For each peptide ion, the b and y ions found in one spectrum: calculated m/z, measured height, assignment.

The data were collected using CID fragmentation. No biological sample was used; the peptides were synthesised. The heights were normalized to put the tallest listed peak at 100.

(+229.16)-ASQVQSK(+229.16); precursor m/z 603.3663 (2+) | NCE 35
> 301.207 <54> b1
> 376.276 <53> y1
> 388.239 <23> b2
> 409.750 <3> y5^2+
> 453.266 <1> y6^2+
> 463.308 <69> y2
> 516.298 <84> b3
> 591.366 <90> y3
> 615.366 <49> b4
> 690.435 <60> y4
> 743.425 <60> b5
> 818.493 <37> y5
> 830.457 <21> b6
> 905.525 <100> y6

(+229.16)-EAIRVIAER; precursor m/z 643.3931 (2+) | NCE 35
> 304.162 <1> y2
> 350.221 <3> b4^2+
> 359.213 <15> b1
> 372.230 <1> y6^2+
> 375.199 <3> y3
> 399.755 <2> b5^2+
> 430.250 <5> b2
> 456.297 <4> b6^2+
> 464.290 <51> y8^2+
> 488.283 <6> y4
> 491.816 <8> b7^2+
> 543.334 <8> b3
> 556.337 <64> b8^2+
> 587.351 <17> y5
> 699.435 <8> b4
> 743.452 <2> y6
> 798.503 <4> b5
> 856.536 <2> y7
> 911.588 <5> b6
> 927.573 <10> y8
> 982.625 <9> b7
> 1111.667 <100> b8

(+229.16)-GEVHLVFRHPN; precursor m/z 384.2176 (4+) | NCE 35
> 175.096 <4> y4^3+
> 184.090 <2> y3^2+
> 230.114 <18> y2
> 262.140 <2> y4^2+
> 287.192 <3> b1
> 326.684 <12> b4^2+
> 335.675 <2> y5^2+
> 340.523 <7> y8^3+
> 367.172 <6> y3
> 373.545 <17> y9^3+
> 389.899 <2> b8^3+
> 416.234 <21> b2
> 432.761 <3> b6^2+
> 435.586 <100> b9^3+
> 441.751 <13> y7^2+
> 467.937 <3> b10^3+
> 506.295 <9> b7^2+
> 510.280 <6> y8^2+
> 515.303 <6> b3
> 523.274 <1> y4
> 584.345 <13> b8^2+
> 652.362 <1> b4
> 652.875 <4> b9^2+

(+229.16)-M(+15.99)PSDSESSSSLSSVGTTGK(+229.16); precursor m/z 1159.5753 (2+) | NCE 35
> 376.276 <5> y1
> 377.206 <11> b1
> 433.297 <14> y2
> 534.345 <15> y3
> 561.290 <1> b3
> 635.393 <9> y4
> 676.317 <35> b4
> 692.414 <62> y5
> 763.349 <2> b5
> 791.482 <18> y6
> 878.514 <27> y7
> 879.434 <6> y16^2+
> 892.392 <8> b6
> 965.547 <43> y8
> 971.476 <25> y18^2+
> 979.424 <4> b7
> 1066.456 <3> b8
> 1078.631 <12> y9
> 1165.663 <9> y10
> 1240.520 <3> b10
> 1252.695 <15> y11
> 1339.727 <13> y12
> 1353.604 <9> b11
> 1426.759 <29> y13
> 1440.636 <6> b12
> 1527.668 <4> b13
> 1555.801 <7> y14
> 1626.737 <9> b14
> 1642.833 <100> y15
> 1683.758 <2> b15
> 1757.860 <5> y16
> 1784.806 <2> b16
> 1844.892 <1> y17
> 1885.853 <3> b17
> 1941.945 <38> y18
> 1942.875 <27> b18

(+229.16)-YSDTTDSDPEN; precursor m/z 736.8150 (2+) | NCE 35
> 359.156 <29> y3
> 393.234 <3> b1
> 474.183 <6> y4
> 480.266 <1> b2
> 561.215 <3> y5
> 595.292 <2> b3
> 676.242 <7> y6
> 696.340 <10> b4
> 777.290 <2> y7
> 797.388 <9> b5
> 912.415 <10> b6
> 999.447 <18> b7
> 1080.396 <1> y10
> 1114.474 <100> b8

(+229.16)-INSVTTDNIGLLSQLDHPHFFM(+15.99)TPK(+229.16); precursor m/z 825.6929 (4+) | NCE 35
> 287.692 <2> y3^2+
> 343.254 <7> b1
> 376.276 <24> y1
> 417.225 <4> y8^3+
> 434.744 <2> y5^2+
> 457.297 <7> b2
> 462.911 <4> y9^3+
> 473.328 <29> y2
> 501.254 <4> y10^3+
> 538.948 <7> y11^3+
> 544.329 <7> b3
> 574.376 <11> y3
> 576.807 <13> y7^2+
> 581.634 <9> y12^3+
> 610.645 <9> y13^3+
> 625.334 <31> y8^2+
> 643.398 <33> b4
> 648.340 <13> y14^3+
> 693.863 <33> y9^2+
> 705.042 <22> y16^3+
> 721.412 <16> y4
> 742.736 <13> y17^3+
> 744.445 <24> b5
> 751.377 <40> y10^2+
> 762.408 <44> b19^3+
> 780.751 <18> y18^3+
> 807.919 <56> y11^2+
> 811.431 <29> b20^3+
> 845.493 <11> b6
> 852.775 <7> y20^3+
> 860.453 <16> b21^3+
> 868.480 <9> y5
> 871.948 <11> y12^2+
> 886.458 <11> y21^3+
> 909.465 <22> b22^3+
> 915.464 <91> y13^2+
> 919.481 <9> y22^3+
> 943.148 <22> b23^3+
> 948.492 <7> y23^3+
> 960.520 <22> b7
> 972.006 <69> y14^2+
> 975.499 <4> b24^3+
> 986.506 <7> y24^3+
> 1015.548 <9> y6
> 1026.052 <31> b17^2+
> 1028.548 <16> y15^2+
> 1057.059 <100> y16^2+
> 1074.563 <31> b8
> 1113.601 <7> y17^2+
> 1143.108 <7> b19^2+
> 1152.607 <4> y7
> 1170.622 <7> y18^2+
> 1187.647 <11> b9
> 1216.642 <4> b20^2+
> 1228.136 <2> y19^2+
> 1244.668 <11> b10
> 1249.660 <4> y8
> 1278.660 <2> y20^2+
> 1357.752 <7> b11
> 1422.234 <7> y23^2+
> 1470.837 <2> b12

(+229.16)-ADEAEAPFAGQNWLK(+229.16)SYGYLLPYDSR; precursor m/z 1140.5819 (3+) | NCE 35
> 377.178 <1> y3
> 416.234 <14> b2
> 545.277 <11> b3
> 616.314 <8> b4
> 637.294 <29> y5
> 745.357 <27> b5
> 750.378 <10> y6
> 816.394 <32> b6
> 845.954 <2> y12^2+
> 863.462 <5> y7
> 902.496 <5> y13^2+
> 913.446 <3> b7
> 995.535 <8> y14^2+
> 1026.526 <5> y8
> 1044.052 <29> b15^2+
> 1052.557 <7> y15^2+
> 1060.515 <7> b8
> 1083.547 <12> y9
> 1087.568 <17> b16^2+
> 1116.586 <2> y16^2+
> 1169.099 <2> b17^2+
> 1180.615 <7> y18^2+
> 1188.573 <4> b10
> 1197.610 <9> b18^2+
> 1246.610 <5> y10
> 1254.150 <2> y19^2+
> 1279.142 <23> b19^2+
> 1302.676 <29> y20^2+
> 1316.632 <4> b11
> 1333.642 <14> y11
> 1335.684 <40> b20^2+
> 1338.195 <28> y21^2+
> 1392.226 <83> b21^2+
> 1402.716 <5> y22^2+
> 1430.675 <8> b12
> 1438.234 <11> y23^2+
> 1440.752 <1> b22^2+
> 1502.756 <28> y24^2+
> 1560.269 <2> y25^2+
> 1579.797 <100> b24^2+
> 1616.754 <2> b13
> 1623.313 <11> b25^2+
> 1690.900 <7> y12
> 1729.838 <3> b14
> 1803.984 <2> y13
> 1990.064 <1> y14

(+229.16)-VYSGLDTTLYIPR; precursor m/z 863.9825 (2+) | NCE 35
> 272.172 <4> y2
> 329.239 <47> b1
> 385.256 <16> y3
> 492.302 <58> b2
> 548.319 <36> y4
> 574.819 <13> y10^2+
> 579.334 <24> b3
> 618.335 <9> y11^2+
> 636.355 <20> b4
> 661.403 <16> y5
> 699.867 <38> y12^2+
> 749.440 <40> b5
> 762.451 <11> y6
> 965.514 <4> b7
> 978.525 <16> y8
> 1066.562 <9> b8
> 1091.609 <9> y9
> 1148.631 <24> y10
> 1179.646 <20> b9
> 1235.663 <33> y11
> 1342.709 <29> b10
> 1398.726 <100> y12
> 1455.793 <38> b11
> 1552.846 <13> b12

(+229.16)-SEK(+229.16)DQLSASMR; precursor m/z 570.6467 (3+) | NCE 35
> 175.119 <5> y1
> 306.159 <1> y2
> 317.202 <2> b1
> 393.191 <1> y3
> 402.255 <4> b3^2+
> 446.245 <6> b2
> 459.768 <100> b4^2+
> 464.229 <4> y4
> 523.798 <24> b5^2+
> 551.261 <10> y5
> 580.340 <13> b6^2+
> 623.856 <12> b7^2+
> 632.848 <12> y9^2+
> 659.374 <12> b8^2+
> 664.345 <6> y6
> 697.369 <6> y10^2+
> 702.890 <37> b9^2+
> 768.411 <25> b10^2+
> 792.403 <47> y7
> 907.430 <2> y8
> 918.530 <1> b4

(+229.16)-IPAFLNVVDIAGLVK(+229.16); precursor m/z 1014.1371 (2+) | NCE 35
> 343.254 <25> b1
> 376.276 <19> y1
> 475.344 <15> y2
> 511.344 <4> b3
> 588.428 <5> y3
> 645.450 <26> y4
> 658.413 <10> b4
> 716.487 <28> y5
> 771.497 <12> b5
> 794.487 <1> y13^2+
> 829.571 <43> y6
> 843.014 <8> y14^2+
> 885.540 <12> b6
> 944.598 <25> y7
> 984.608 <16> b7
> 1043.666 <28> y8
> 1083.676 <11> b8
> 1142.735 <11> y9
> 1198.703 <36> b9
> 1256.778 <21> y10
> 1311.787 <12> b10
> 1369.862 <13> y11
> 1382.824 <12> b11
> 1439.846 <5> b12
> 1516.930 <6> y12
> 1552.930 <8> b13
> 1587.967 <2> y13
> 1651.998 <11> b14
> 1685.020 <100> y14

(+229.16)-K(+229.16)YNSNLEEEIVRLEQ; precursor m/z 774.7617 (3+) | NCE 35
> 294.218 <6> b1^2+
> 375.749 <9> b2^2+
> 432.771 <24> b3^2+
> 476.287 <27> b4^2+
> 533.308 <100> b5^2+
> 545.304 <27> y4
> 587.428 <12> b1
> 589.850 <61> b6^2+
> 644.373 <39> y5
> 654.372 <97> b7^2+
> 718.893 <73> b8^2+
> 750.491 <6> b2
> 757.457 <48> y6
> 783.414 <82> b9^2+
> 839.956 <85> b10^2+
> 864.534 <9> b3
> 868.429 <9> y14^2+
> 886.499 <52> y7
> 889.490 <36> b11^2+
> 951.566 <6> b4
> 967.541 <24> b12^2+
> 1015.542 <73> y8
> 1024.083 <18> b13^2+
> 1065.609 <18> b5
> 1088.604 <61> b14^2+
> 1144.584 <48> y9
> 1178.693 <3> b6
> 1257.668 <15> y10
> 1307.736 <3> b7
> 1371.711 <9> y11
> 1458.743 <6> y12

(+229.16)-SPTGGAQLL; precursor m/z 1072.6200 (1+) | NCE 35
> 317.202 <3> b1
> 515.303 <8> b3
> 558.325 <2> y6
> 572.324 <7> b4
> 629.346 <13> b5
> 700.383 <28> b6
> 756.425 <48> y8
> 828.441 <85> b7
> 941.525 <100> b8